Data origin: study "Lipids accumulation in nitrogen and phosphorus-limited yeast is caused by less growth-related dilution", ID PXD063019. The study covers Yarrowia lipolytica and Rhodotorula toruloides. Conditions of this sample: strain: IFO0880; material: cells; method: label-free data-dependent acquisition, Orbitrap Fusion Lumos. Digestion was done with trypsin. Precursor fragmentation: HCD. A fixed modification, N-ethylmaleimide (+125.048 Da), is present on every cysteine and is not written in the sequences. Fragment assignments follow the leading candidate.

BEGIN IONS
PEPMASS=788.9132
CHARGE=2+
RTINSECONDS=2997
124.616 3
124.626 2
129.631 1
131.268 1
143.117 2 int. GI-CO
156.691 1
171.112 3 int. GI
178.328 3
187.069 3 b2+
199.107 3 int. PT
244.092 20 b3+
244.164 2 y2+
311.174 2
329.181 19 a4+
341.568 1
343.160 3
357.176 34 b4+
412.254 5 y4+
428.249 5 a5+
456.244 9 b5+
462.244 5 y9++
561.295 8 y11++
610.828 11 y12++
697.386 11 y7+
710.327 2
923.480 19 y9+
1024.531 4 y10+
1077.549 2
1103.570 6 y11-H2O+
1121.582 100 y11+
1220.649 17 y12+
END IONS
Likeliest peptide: DAGIVPTPEPSTPAPK
Conf.: very strong
Also possible: none found
Formula: C70H113N17O24
Precursor error: -1.6 ppm
Share of listed intensity explained: 93%
Precursor neutral mass: 1575.812 Da